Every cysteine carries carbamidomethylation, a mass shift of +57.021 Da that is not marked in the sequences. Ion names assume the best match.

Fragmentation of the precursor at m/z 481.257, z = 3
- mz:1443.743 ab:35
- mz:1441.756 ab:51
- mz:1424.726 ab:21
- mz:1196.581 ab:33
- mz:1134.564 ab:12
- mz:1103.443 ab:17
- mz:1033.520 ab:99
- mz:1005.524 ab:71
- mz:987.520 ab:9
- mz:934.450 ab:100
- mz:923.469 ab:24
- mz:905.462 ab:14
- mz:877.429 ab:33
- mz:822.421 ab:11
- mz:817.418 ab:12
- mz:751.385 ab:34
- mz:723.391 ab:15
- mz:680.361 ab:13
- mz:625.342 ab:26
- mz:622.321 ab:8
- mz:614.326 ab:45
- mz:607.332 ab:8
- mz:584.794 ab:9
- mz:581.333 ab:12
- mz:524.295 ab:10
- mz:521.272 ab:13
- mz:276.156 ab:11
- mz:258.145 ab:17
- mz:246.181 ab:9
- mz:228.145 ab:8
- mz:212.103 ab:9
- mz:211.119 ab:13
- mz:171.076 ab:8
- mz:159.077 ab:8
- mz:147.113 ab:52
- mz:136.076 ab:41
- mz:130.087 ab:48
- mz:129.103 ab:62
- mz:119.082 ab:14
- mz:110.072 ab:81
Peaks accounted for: y1 at 147.113 | y2 at 246.181 | y6 at 680.361 | y7 at 817.418 | b2 at 228.145 | b6 at 524.295 | b7 at 625.342 | b9 at 877.429 | b10 at 934.450 | b11 at 1033.520 | b12 at 1196.581 | y1-H2O at 129.103 | y1-NH3 at 130.087 | b2-NH3 at 211.119 | b7-H2O at 607.332 | a11 at 1005.524 | prec at 1441.756 | int(GT) at 159.077 | imm. H at 110.072 | imm. Y at 136.076
Top candidate: ARPAAGTHN(+0.98)GVYVK
Conf.: 0.98
PTMs: deamidation on N9
Formula: C63H100N20O19
Intensity explained: 70%
Bond coverage: 9 of 13
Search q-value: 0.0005
Observed mass: 1440.749 Da
Stretches of unproven order: A1-R2, P3-G6

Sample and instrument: Sample: Trypanosoma brucei. Digest: trypsin. Acquired on Q Exactive. Fragment peaks have been charge-reduced to 1+ wherever their charge could be determined.